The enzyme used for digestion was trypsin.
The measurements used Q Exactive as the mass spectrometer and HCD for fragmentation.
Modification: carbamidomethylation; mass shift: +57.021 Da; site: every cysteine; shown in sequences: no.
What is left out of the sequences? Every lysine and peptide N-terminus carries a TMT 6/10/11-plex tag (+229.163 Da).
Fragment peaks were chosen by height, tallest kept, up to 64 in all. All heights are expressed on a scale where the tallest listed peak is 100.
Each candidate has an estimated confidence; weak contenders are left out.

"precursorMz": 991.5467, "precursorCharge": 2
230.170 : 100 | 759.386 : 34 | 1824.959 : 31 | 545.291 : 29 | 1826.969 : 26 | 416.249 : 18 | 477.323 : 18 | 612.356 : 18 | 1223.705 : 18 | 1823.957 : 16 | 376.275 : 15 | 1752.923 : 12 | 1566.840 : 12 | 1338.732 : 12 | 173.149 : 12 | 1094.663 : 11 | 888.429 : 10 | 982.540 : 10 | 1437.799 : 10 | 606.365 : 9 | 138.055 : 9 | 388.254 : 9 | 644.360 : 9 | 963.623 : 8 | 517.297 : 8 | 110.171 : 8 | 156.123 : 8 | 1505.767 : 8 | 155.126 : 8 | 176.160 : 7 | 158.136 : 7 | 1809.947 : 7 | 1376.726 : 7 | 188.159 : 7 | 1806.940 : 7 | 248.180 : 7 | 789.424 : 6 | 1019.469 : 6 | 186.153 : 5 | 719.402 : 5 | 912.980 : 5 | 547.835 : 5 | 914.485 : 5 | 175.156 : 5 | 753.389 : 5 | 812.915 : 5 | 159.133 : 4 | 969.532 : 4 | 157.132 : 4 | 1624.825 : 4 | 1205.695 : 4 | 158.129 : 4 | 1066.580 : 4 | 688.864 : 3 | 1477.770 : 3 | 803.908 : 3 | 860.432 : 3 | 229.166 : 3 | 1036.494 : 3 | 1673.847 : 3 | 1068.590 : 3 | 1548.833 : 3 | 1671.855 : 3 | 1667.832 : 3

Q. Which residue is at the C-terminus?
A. Lysine, K.

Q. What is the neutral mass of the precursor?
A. 1981.079 Da, obtained as 2 × (m/z − 1.00728).

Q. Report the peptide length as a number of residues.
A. It contains 10 residues.

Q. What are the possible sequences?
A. {"WEVDEMKETK": "near certain"}

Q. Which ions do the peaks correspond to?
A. 230.170 -> whole tag, 759.386 -> b4, 545.291 -> b2, 416.249 -> b1, 477.323 -> y2, 612.356 -> y6++, 1223.705 -> y6, 376.275 -> y1, 1566.840 -> y9, 1338.732 -> y7, 1094.663 -> y5, 888.429 -> b5, 982.540 -> p-H2O++, 1437.799 -> y8, 606.365 -> y3, 388.254 -> a1, 644.360 -> b3, 963.623 -> y4, 517.297 -> a2, 1505.767 -> b8, 1376.726 -> b7, 1019.469 -> b6, 719.402 -> y8++, 547.835 -> y5++, 753.389 -> b8++, 1205.695 -> y6-H2O, 688.864 -> b7++, 1477.770 -> a8, 803.908 -> b9++, 860.432 -> a5, 1548.833 -> y9-H2O

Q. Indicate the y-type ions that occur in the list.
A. y1, y2, y3, y4, y5, y6, y7, y8 and y9.